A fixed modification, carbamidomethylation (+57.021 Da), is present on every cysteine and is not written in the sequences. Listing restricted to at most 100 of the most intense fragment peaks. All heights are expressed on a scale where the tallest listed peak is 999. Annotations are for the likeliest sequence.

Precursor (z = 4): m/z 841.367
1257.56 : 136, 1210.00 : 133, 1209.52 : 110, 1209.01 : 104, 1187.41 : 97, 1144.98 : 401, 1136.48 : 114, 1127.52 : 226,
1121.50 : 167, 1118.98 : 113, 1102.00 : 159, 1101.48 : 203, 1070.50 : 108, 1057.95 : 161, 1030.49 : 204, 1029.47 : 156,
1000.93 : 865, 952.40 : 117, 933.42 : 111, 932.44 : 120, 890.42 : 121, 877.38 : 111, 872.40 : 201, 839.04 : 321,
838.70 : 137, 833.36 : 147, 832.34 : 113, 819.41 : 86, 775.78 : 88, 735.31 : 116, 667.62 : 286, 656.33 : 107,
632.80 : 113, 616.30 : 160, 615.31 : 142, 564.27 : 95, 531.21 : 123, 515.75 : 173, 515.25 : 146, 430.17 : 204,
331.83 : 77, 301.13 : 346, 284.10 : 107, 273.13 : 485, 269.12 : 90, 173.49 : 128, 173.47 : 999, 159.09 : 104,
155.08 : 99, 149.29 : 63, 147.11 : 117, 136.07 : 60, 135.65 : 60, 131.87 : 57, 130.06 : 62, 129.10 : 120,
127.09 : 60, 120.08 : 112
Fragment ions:
147.11  y1+ +K
1070.50  y10+
1127.52  y11+ +G
564.27  y11++
632.80  y12++ +H
872.40  y16++
952.40  y17++ +C
1000.93  y18++ +P
667.62  y18+++
1057.95  y19++ +N
1101.48  y20++ +S
1144.98  y21++ +S
1209.01  y23++ +GA
1257.56  y24++ +P
838.70  y24+++
301.13  b2+ +NW
430.17  b3+ +E
531.21  b4+ +T
735.31  b6+ +GF
129.10  y1-H2O+
1136.48  y21-NH3++
284.10  b2-NH3+
832.34  b8-NH3+
273.13  a2+
127.09  int(GP-CO)
155.08  int(GP)
269.12  int(GGPG)
120.08  immonium F
136.07  immonium Y
159.09  immonium W
839.04  y24+++ isotope
Top hit: NWETGFGGPGASSNPCSQTYHGPSAHSESEVK, probability 99%
Modified residues: only the fixed ones | Formula: C142H204N42O52S | Theoretical neutral mass: 3361.4330 Da | Intensity explained: 59% | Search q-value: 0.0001 | Protein match: Carboxypeptidase A1 (ROHU_007428, A0A498NWE3) | Location: 254-285 | Observed mass: 3361.439 Da | Order not shown by the fragments: N1-W2, G5-F6, G10-A11, S17-Y20, P23-V31

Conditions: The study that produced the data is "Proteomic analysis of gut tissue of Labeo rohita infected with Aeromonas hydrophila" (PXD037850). Organism of origin: Labeo rohita. Sample conditions: material: intestine tissue; treatment: vehicle (PBS injection); time: 48 hours post infection. The digestion used trypsin. Mass spectrometer Orbitrap Fusion, fragmentation HCD.